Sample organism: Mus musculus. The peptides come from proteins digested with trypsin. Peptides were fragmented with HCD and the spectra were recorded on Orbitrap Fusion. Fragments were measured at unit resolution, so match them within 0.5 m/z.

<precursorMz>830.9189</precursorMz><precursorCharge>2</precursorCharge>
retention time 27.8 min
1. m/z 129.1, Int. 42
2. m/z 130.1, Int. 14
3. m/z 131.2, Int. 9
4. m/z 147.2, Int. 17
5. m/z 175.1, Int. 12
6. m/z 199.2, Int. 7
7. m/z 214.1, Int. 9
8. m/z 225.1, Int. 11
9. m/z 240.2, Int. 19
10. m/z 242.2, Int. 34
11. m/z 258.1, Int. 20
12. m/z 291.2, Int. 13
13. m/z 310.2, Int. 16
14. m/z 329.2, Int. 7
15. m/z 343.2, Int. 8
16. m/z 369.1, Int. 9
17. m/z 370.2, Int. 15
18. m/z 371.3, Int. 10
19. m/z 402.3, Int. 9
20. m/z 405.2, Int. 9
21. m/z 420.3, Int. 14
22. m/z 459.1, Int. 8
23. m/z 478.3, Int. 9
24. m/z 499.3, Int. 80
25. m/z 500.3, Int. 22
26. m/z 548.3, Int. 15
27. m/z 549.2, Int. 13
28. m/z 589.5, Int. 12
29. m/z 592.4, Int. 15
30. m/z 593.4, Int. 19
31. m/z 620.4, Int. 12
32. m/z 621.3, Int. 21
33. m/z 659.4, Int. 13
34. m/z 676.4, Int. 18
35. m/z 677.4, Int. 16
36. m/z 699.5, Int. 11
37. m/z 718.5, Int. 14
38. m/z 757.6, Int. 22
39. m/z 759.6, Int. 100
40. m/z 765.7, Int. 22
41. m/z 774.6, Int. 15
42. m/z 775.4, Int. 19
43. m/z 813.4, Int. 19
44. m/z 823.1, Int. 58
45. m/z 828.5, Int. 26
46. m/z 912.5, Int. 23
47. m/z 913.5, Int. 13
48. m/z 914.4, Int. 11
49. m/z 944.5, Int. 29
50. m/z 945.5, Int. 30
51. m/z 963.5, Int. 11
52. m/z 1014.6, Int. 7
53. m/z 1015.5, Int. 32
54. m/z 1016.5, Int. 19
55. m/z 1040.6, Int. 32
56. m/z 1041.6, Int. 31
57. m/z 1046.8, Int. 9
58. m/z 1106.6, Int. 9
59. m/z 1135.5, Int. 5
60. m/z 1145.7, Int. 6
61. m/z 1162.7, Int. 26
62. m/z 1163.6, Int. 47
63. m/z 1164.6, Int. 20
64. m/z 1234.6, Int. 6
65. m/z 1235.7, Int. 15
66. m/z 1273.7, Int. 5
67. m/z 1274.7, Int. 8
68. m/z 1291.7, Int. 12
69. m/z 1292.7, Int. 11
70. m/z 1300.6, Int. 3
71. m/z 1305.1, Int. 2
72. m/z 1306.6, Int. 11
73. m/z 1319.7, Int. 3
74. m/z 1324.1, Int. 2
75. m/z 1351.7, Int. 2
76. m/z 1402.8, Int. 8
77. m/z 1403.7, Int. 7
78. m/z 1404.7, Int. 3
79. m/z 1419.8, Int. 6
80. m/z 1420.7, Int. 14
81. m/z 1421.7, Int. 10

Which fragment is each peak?
147.2  y1
310.2  y2
944.5  y8
1015.5  y9
1162.7  y10
1291.7  y11
1419.8  y12
242.2  b2
370.2  b3
499.3  b4
1351.7  b12
676.4  b12++
129.1  y1-H2O
1145.7  y10-NH3
1273.7  y11-H2O
1274.7  y11-NH3
1402.8  y12-NH3
225.1  b2-NH3
699.5  b6-H2O
214.1  a2
500.3  b4 isotope
1016.5  y9 isotope
1292.7  y11 isotope
1403.7  y12-NH3 isotope

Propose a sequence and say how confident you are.
IQQEFAGPTEHIYK
Match confidence: 99%
Other candidates: none

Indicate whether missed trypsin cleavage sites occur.
None.